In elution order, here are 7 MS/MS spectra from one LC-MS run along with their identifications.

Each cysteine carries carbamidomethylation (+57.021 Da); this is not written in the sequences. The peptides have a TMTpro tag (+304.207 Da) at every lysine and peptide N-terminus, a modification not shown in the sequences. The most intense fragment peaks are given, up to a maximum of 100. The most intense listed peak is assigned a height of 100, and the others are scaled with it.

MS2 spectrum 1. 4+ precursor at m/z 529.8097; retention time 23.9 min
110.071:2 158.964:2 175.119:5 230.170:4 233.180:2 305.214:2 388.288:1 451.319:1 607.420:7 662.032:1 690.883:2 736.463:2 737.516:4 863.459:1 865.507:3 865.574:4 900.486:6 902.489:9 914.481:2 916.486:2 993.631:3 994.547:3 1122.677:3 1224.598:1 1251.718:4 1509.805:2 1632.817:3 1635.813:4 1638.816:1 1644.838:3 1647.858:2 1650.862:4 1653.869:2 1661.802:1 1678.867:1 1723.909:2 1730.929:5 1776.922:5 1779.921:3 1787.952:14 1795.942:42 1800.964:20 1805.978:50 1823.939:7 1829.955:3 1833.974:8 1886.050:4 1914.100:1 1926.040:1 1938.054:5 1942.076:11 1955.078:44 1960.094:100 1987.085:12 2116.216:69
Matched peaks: 175.119 -> y1 | 305.214 -> whole tag | 607.420 -> y2 | 690.883 -> b6(2+) | 736.463 -> y3 | 737.516 -> b1 | 865.507 -> y4 | 865.574 -> b2 | 993.631 -> b3 | 994.547 -> y5 | 1122.677 -> b4 | 1251.718 -> b5 | 1509.805 -> b7 | 2116.216 -> precursor
First choice: KQQEEEEKR (very likely, 90%)
Bonds covered: 8 of 8; Observed mass: 2115.210 Da

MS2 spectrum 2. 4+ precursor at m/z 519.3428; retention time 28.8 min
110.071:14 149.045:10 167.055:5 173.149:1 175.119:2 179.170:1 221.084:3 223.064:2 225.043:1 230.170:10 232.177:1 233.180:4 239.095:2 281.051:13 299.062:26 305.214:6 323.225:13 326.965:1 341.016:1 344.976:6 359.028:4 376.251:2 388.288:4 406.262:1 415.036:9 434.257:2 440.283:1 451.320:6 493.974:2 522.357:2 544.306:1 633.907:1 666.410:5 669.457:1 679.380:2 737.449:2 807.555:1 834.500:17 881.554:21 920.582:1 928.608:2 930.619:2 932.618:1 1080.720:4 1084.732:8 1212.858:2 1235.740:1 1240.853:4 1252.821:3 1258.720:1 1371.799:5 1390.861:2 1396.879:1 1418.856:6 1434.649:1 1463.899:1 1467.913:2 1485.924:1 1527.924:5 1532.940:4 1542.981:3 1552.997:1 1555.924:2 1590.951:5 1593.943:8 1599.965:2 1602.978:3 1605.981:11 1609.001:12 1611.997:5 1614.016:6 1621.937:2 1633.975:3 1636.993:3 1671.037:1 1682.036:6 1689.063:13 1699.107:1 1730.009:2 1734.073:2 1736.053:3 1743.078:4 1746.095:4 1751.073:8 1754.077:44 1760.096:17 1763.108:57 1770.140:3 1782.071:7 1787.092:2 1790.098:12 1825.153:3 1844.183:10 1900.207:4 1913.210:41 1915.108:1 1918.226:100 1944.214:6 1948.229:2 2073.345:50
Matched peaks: 305.214 -> whole tag | 376.251 -> b1 | 451.320 -> y1 | 522.357 -> y2 | 633.907 -> y7(2+) | 666.410 -> y4 | 669.457 -> b4(2+) | 737.449 -> y5 | 834.500 -> y6 | 1212.858 -> a3 | 1240.853 -> b3 | 1552.997 -> b7 | 1699.107 -> y8
First choice: AKKPAGSAK (very likely, 90%)
Bonds covered: 7 of 8; Observed mass: 2073.342 Da

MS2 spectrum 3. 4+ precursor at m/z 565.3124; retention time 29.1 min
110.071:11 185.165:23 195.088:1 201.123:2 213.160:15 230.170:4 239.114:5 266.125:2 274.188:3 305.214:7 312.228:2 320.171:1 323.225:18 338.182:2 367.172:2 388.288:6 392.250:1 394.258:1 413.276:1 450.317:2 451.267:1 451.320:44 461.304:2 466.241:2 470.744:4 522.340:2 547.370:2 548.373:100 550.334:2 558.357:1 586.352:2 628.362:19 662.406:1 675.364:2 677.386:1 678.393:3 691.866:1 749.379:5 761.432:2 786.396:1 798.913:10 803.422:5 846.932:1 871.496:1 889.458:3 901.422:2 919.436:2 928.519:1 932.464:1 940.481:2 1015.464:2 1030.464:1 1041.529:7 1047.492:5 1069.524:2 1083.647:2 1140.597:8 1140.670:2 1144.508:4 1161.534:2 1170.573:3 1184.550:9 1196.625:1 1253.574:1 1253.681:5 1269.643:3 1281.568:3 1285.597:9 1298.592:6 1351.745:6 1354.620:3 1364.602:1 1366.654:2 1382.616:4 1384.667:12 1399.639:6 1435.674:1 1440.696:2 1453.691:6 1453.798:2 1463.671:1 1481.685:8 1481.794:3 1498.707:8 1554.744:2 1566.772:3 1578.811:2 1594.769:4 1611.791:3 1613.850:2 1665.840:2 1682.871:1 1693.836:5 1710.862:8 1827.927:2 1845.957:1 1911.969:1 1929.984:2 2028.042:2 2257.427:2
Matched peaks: 110.071 -> immonium H | 305.214 -> whole tag | 320.171 -> internal VTH-H2O | 338.182 -> internal VTH | 367.172 -> internal THQ | 451.267 -> internal LVTH | 451.320 -> y1 | 466.241 -> internal VTHQ | 548.373 -> y2 | 798.913 -> b12(2+) | 846.932 -> b13-H2O(2+) | 889.458 -> y5-NH3 | 1083.647 -> b7 | 1140.670 -> b8 | 1453.798 -> a11 | 1481.794 -> b11 | 1578.811 -> b12-H2O | 1682.871 -> a13 | 1693.836 -> b13-NH3 | 1710.862 -> b13
First choice: VLVTHQTGPDEDNPK (very likely, 90%)
Bonds covered: 6 of 14; Observed mass: 2257.220 Da

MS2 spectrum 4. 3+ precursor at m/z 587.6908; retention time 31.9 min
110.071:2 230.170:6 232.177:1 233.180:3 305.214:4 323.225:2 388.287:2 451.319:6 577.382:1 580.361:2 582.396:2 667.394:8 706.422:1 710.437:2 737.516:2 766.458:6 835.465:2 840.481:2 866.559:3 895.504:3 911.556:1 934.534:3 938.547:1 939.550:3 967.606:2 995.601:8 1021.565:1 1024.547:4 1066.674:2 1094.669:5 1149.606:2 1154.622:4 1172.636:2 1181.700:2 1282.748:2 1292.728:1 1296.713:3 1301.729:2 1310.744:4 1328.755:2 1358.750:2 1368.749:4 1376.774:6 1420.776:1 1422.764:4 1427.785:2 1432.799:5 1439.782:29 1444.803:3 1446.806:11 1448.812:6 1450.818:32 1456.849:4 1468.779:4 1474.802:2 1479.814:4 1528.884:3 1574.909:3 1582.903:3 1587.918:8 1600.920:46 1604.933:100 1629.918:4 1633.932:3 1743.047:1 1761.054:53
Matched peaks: 305.214 -> whole tag | 451.319 -> y1 | 580.361 -> y2 | 667.394 -> y3 | 737.516 -> b1 | 766.458 -> y4 | 866.559 -> b2 | 895.504 -> y5 | 967.606 -> a3 | 995.601 -> b3 | 1024.547 -> y6 | 1066.674 -> a4 | 1094.669 -> b4 | 1181.700 -> b5 | 1282.748 -> a6 | 1292.728 -> b6-H2O | 1310.744 -> b6 | 1761.054 -> precursor
First choice: KEEVSEK (very likely, 90%)
Bonds covered: 6 of 6; Observed mass: 1760.051 Da

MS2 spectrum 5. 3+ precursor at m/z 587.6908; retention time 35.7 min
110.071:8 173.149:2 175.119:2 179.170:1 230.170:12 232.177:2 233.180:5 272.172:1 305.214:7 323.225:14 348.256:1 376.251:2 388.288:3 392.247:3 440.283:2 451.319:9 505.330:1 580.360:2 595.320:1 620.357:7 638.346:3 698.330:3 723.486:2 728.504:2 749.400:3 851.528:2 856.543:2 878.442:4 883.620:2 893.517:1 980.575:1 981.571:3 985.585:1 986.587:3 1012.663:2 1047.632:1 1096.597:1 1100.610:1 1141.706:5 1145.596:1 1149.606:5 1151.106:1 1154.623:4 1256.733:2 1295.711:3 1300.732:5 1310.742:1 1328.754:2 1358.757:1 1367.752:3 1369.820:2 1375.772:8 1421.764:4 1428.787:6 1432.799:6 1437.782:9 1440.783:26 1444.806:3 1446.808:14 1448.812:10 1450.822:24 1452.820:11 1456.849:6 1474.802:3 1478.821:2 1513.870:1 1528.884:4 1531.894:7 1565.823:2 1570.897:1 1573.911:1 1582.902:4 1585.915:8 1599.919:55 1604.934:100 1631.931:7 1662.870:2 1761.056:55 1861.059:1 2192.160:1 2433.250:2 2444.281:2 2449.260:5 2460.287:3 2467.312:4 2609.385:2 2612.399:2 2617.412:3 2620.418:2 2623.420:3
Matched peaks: 305.214 -> whole tag | 392.247 -> b1 | 451.319 -> y1 | 505.330 -> b2 | 620.357 -> b3 | 749.400 -> b4 | 878.442 -> b5 | 883.620 -> y2 | 1012.663 -> y3 | 1141.706 -> y4 | 1256.733 -> y5 | 1310.742 -> b6 | 1369.820 -> y6 | 1761.056 -> precursor
First choice: SLDEEKK (very likely, 90%)
Bonds covered: 6 of 6; Observed mass: 1760.051 Da

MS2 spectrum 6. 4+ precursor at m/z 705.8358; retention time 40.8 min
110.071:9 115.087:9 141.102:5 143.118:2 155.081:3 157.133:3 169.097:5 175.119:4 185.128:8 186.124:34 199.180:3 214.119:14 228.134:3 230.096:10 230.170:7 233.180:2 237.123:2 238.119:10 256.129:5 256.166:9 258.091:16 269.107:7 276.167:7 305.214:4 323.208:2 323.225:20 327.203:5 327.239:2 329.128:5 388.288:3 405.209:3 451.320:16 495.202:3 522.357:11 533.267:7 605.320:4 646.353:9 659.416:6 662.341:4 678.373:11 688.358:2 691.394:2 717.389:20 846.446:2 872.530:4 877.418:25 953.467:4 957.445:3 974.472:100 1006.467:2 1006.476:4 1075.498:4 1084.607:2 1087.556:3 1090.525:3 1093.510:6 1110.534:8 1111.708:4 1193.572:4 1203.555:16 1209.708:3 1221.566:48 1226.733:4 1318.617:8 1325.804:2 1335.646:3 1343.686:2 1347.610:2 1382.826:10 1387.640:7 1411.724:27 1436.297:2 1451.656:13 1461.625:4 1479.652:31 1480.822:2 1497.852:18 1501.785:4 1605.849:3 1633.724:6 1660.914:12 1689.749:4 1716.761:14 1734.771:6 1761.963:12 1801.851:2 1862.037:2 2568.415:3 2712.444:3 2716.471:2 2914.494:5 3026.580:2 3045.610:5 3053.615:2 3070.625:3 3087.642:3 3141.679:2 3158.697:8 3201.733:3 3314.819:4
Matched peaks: 110.071 -> immonium H | 175.119 -> y1 | 238.119 -> internal PGT-H2O | 256.129 -> internal PGT | 276.167 -> y2 | 305.214 -> whole tag | 329.128 -> internal PCA | 405.209 -> y3 | 533.267 -> y4 | 646.353 -> y5 | 717.389 -> y6 | 846.446 -> b5 | 877.418 -> y7 | 957.445 -> y8-NH3 | 974.472 -> y8 | 1006.476 -> b6 | 1075.498 -> b7-H2O | 1087.556 -> y9 | 1093.510 -> b7 | 1193.572 -> a8 | 1203.555 -> b8-H2O | 1221.566 -> b8 | 1318.617 -> b9 | 1461.625 -> b10-NH3
First choice: MHSSVCSQPCPGTLPCALQETR (near certain, 99%)
Bonds covered: 14 of 21; Observed mass: 2819.314 Da

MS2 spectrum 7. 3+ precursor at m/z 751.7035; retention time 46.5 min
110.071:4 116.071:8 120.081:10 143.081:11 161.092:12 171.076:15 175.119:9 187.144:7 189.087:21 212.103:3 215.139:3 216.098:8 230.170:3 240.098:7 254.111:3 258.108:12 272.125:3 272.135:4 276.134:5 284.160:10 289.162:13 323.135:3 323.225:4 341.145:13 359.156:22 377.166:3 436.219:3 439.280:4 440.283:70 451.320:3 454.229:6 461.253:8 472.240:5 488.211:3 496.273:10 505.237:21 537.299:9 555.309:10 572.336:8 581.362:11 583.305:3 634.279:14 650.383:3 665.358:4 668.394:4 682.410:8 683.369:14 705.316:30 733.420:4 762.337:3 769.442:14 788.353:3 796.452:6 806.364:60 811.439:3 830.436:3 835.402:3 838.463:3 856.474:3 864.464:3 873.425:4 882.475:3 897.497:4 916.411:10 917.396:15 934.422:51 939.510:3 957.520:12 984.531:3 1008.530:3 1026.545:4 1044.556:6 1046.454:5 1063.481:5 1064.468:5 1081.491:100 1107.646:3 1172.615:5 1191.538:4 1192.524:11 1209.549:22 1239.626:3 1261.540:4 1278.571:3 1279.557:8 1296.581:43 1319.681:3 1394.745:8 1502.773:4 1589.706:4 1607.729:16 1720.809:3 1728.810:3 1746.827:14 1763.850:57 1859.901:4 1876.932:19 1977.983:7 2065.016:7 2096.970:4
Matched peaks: 120.081 -> immonium F | 161.092 -> internal TS-CO | 171.076 -> internal TS-H2O | 175.119 -> y1 | 187.144 -> internal TL-CO | 189.087 -> internal TS | 215.139 -> internal TL | 216.098 -> internal SQ | 272.135 -> y2-NH3 | 276.134 -> internal QF | 289.162 -> y2 | 488.211 -> y4-NH3 | 505.237 -> y4 | 634.279 -> y5 | 705.316 -> y6 | 788.353 -> y7-H2O | 806.364 -> y7 | 916.411 -> y8-H2O | 917.396 -> y8-NH3 | 934.422 -> y8 | 939.510 -> b6-H2O | 957.520 -> b6 | 1026.545 -> b7-H2O | 1044.556 -> b7 | 1063.481 -> y9-H2O | 1064.468 -> y9-NH3 | 1081.491 -> y9 | 1172.615 -> b8 | 1191.538 -> y10-H2O | 1192.524 -> y10-NH3 | 1209.549 -> y10 | 1278.571 -> y11-H2O | 1279.557 -> y11-NH3 | 1296.581 -> y11 | 1319.681 -> b9
First choice: STSTLYSQFQTAESENR (near certain, 99%)
Bonds covered: 10 of 16; Observed mass: 2252.089 Da

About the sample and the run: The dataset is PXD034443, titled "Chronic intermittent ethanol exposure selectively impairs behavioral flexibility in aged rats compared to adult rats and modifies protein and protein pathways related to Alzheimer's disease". The sample material stems from Rattus norvegicus. Digestion of the proteins employed trypsin. Instrument | Q Exactive HF.